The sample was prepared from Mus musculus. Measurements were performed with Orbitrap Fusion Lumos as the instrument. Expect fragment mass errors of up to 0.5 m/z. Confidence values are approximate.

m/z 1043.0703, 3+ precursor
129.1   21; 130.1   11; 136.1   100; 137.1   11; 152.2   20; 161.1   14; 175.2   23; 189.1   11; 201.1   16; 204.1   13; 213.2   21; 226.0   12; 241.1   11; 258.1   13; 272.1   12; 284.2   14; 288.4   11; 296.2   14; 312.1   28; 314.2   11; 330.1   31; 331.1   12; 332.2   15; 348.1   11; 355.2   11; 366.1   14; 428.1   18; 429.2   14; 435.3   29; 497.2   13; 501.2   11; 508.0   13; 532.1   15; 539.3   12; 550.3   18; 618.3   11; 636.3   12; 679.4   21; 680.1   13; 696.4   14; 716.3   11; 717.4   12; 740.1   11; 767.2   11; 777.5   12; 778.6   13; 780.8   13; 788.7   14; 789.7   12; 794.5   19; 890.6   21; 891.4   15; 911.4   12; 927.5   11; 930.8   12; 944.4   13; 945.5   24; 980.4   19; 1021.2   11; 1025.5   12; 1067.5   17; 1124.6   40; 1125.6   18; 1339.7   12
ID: TSIGS[Phospho]SSSEEYKQEDS[Phospho]QGSGEDEDFIR [very low]; else TSIGSS[Phospho]SSEEYKQEDS[Phospho]QGSGEDEDFIR [very low]; else TSIGSSS[Phospho]SEEYKQEDS[Phospho]QGSGEDEDFIR [very low]; else TSIGSSSS[Phospho]EEYKQEDS[Phospho]QGSGEDEDFIR [very low]
Measured neutral mass: 3126.189 Da
Fragment annotation for the first candidate: Imm-Y (136.1), a2 (161.1), y1 (175.2), b2 (189.1), b3-H2O (284.2), y2 (288.4), y3 (435.3), y4 (550.3), y5 (679.4), y6 (794.5), y16-H3PO4++ (911.4), y8 (980.4), b19-H3PO4++ (1025.5), y9 (1067.5), y10 (1124.6), y10 iso1 (1125.6)